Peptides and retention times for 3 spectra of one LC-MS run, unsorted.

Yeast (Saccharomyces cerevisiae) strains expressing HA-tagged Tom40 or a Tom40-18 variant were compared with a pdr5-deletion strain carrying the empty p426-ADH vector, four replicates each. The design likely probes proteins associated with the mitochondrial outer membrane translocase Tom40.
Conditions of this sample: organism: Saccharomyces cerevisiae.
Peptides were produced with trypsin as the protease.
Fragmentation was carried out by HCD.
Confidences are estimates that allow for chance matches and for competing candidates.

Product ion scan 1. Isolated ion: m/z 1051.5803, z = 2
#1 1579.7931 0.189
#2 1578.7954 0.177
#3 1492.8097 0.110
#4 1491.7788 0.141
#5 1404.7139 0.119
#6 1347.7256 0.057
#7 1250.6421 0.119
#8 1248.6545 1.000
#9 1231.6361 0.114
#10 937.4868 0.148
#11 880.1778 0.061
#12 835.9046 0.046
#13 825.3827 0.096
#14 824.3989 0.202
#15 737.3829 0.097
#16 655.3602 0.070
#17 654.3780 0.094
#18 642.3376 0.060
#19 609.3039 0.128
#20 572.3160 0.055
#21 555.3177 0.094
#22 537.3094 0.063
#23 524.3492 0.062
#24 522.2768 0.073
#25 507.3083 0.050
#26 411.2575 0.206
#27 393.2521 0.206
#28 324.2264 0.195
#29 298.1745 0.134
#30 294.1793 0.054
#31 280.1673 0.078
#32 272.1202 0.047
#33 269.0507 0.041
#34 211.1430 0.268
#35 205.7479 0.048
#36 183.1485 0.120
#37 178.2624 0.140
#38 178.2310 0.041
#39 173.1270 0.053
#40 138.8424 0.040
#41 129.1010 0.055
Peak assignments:
y4 522.2768
y5 609.3039
y7 824.3989
y8 937.4868
y11 1248.6545
y12 1347.7256
y14 1491.7788
y15 1578.7954
b3 298.1745
b4 411.2575
b5 524.3492
y1-H2O 129.1010
y11-NH3 1231.6361
y14-H2O(2+) 737.3829
b3-H2O 280.1673
b4-H2O 393.2521
a2 173.1270
internal LP-CO 183.1485
internal LP 211.1430
internal LPL 324.2264
y15+i 1579.7931
Best candidate: SLPLLSSGVPTIISQSNFNK
Assignment confidence: 99%
Elution time: 104.6 minutes

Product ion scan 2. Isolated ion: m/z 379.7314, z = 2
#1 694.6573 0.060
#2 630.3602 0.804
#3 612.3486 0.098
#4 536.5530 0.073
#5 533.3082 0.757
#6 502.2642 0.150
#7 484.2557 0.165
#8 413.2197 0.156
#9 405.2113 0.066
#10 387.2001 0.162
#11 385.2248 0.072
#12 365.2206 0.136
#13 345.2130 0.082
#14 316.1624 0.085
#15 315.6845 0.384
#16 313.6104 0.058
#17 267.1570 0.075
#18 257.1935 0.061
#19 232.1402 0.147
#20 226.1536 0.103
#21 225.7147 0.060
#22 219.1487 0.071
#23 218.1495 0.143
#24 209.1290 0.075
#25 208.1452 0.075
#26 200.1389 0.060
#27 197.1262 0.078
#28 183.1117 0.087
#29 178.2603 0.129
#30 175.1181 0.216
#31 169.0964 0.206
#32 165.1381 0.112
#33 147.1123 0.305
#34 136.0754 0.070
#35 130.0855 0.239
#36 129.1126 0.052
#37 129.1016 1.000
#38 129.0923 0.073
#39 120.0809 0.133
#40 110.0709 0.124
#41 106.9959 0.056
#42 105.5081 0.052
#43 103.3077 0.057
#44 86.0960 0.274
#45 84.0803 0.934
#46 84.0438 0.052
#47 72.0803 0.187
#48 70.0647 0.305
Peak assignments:
y1 147.1123
y2 218.1495
y3 365.2206
y5 533.3082
y5(2+) 267.1570
y6 630.3602
y6(2+) 315.6845
b2 226.1536
b6 612.3486
y1-H2O 129.1016
y1-NH3 130.0855
y2-H2O 200.1389
b2-H2O 208.1452
b2-NH3 209.1290
internal PA 169.0964
internal PAF 316.1624
internal PAFA 387.2001
internal PPAF 413.2197
internal PPAFA 484.2557
Imm-P 70.0647
Imm-K-NH3 84.0803
Imm-F 120.0809
Best candidate: KPPAFAK
Assignment confidence: 98%
Elution time: 43.6 minutes

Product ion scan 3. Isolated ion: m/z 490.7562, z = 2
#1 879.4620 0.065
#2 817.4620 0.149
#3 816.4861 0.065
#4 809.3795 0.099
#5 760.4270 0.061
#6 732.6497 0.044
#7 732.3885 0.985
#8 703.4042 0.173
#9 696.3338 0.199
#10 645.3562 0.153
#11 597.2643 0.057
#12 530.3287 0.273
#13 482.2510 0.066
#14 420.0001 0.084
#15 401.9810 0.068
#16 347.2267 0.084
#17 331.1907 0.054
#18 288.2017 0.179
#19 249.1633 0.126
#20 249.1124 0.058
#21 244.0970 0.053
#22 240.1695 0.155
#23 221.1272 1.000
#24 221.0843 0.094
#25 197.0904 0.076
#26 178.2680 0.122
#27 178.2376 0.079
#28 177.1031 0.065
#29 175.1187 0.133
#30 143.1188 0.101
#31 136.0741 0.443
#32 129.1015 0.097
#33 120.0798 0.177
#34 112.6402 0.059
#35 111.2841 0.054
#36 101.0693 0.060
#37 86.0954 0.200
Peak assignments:
y1 175.1187
y2 288.2017
y4 530.3287
y5 645.3562
y6 732.3885
y7 879.4620
a2 221.1272
Imm-L/I 86.0954
Imm-F 120.0798
Best candidate: TFSDIELR
Assignment confidence: 99%
Elution time: 78.2 minutes